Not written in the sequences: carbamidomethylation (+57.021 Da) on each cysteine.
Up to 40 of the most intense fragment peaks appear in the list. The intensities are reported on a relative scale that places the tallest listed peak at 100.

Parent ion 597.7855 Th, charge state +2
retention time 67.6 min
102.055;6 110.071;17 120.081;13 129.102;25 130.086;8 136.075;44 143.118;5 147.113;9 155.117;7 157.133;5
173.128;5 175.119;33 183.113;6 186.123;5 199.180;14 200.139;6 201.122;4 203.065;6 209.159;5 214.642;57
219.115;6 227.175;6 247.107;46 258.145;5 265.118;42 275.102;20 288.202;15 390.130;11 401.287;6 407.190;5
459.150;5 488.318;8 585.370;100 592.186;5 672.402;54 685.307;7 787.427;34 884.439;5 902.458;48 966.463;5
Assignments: 175.12 [y1 +R] | 288.20 [y2 +I] | 401.29 [y3 +L] | 488.32 [y4 +S] | 585.37 [y5 +P] | 672.40 [y6 +S] | 787.43 [y7 +D] | 902.46 [y8 +D] | 884.44 [y8-H2O] | 275.10 [b2-H2O] | 390.13 [b3-H2O] | 592.19 [b5-H2O] | 102.06 [a1] | 265.12 [a2] | 173.13 [internal SL-CO] | 183.11 [internal SL-H2O] | 199.18 [internal LI-CO] | 201.12 [internal SL] | 203.07 [internal DS] | 227.18 [internal LI] | 136.08 [Imm-Y]
Proposed sequence: EYDDSPSLIR [firm, 99%]
PTMs: none; Precursor error: +0.0 ppm; Share of listed intensity explained: 66%; Bonds covered: 8 of 9; Precursor neutral mass: 1193.556 Da

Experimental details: Proteins were proteolysed with trypsin.